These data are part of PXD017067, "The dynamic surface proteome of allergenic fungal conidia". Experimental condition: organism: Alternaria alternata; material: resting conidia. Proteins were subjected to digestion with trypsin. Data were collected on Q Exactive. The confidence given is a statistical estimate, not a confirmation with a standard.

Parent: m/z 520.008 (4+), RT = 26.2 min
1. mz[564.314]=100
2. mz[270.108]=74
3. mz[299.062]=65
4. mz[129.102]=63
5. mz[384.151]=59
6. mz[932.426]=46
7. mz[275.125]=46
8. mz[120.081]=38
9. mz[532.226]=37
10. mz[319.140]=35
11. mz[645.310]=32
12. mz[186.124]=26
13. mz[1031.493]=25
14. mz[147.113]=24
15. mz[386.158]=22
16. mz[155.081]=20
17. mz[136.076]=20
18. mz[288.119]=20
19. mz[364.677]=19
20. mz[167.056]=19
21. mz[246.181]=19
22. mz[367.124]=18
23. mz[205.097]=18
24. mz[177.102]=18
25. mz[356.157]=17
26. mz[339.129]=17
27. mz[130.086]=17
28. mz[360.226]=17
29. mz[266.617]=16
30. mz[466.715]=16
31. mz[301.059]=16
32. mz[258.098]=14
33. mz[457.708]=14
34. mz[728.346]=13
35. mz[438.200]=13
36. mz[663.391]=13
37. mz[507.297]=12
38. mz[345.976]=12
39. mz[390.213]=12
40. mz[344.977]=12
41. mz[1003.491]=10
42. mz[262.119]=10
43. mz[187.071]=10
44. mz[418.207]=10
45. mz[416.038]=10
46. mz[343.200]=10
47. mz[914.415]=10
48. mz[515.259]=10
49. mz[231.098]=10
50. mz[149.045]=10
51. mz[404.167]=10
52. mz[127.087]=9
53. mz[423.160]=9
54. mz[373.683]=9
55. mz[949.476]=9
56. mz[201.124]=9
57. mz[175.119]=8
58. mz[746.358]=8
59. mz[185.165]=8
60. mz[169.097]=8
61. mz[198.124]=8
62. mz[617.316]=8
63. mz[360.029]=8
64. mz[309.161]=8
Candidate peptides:
  HHEQLTEGVPGDNVGFNVK (very strong, 99%)
Mods: none
Cleavages seen: 14 of 18
Termini: one end was not made by the enzyme
Annotation: {"imm. F": 120.081, "int(PG-CO)": 127.087, "y1-H2O": 129.102, "y1-NH3": 130.086, "y1": 147.113, "int(PG)": 155.081, "int(GF-CO)": 177.102, "int(EG)": 187.071, "int(GF)": 205.097, "int(TE)": 231.098, "y2": 246.181, "int(FN)": 262.119, "b4 2+": 266.617, "int(PGD)": 270.108, "b2": 275.125, "int(TEG)": 288.119, "int(GFN)": 319.140, "y3-NH3": 343.200, "y3": 360.226, "b6-H2O 2+": 364.677, "b6 2+": 373.683, "int(PGDN)": 384.151, "b3-H2O": 386.158, "b3": 404.167, "int(NVGF)": 418.207, "b7 2+": 438.200, "b8-H2O 2+": 457.708, "b8 2+": 466.715, "y4": 507.297, "y10-NH3 2+": 515.259, "b4": 532.226, "y5": 564.314, "a5": 617.316, "b5": 645.310, "b6-H2O": 728.346, "b6": 746.358, "b8-H2O": 914.415, "b8": 932.426, "y9": 949.476, "a9": 1003.491, "b9": 1031.493}